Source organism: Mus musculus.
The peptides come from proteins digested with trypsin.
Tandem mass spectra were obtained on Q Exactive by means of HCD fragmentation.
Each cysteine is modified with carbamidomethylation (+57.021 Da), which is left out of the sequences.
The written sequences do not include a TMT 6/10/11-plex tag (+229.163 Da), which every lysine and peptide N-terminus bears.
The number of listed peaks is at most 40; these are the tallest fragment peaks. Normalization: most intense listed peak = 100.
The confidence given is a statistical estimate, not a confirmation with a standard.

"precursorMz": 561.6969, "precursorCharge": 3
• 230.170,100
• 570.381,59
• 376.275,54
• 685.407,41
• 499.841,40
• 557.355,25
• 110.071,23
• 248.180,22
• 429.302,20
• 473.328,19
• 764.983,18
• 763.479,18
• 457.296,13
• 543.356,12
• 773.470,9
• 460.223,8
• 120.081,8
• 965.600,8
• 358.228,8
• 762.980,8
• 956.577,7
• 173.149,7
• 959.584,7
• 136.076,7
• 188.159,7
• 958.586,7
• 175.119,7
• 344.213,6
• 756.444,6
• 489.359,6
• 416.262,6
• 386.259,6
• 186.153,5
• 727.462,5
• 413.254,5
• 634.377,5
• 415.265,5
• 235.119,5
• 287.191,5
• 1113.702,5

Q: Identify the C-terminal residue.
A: Lysine, K.

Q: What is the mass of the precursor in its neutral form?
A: Result 1682.069 Da; calc: (m/z − 1.00728) × 3.

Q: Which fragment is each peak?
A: y1 at 376.28, y2 at 473.33, y5++ at 499.84, b1 at 287.19, b2 at 344.21, b3 at 457.30, b4 at 570.38, b5 at 685.41, b6 at 756.44, b7 at 1113.70, b7++ at 557.36, a3 at 429.30, cleaved tag at 230.17

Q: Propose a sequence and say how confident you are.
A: GGILDAKPPK (99%)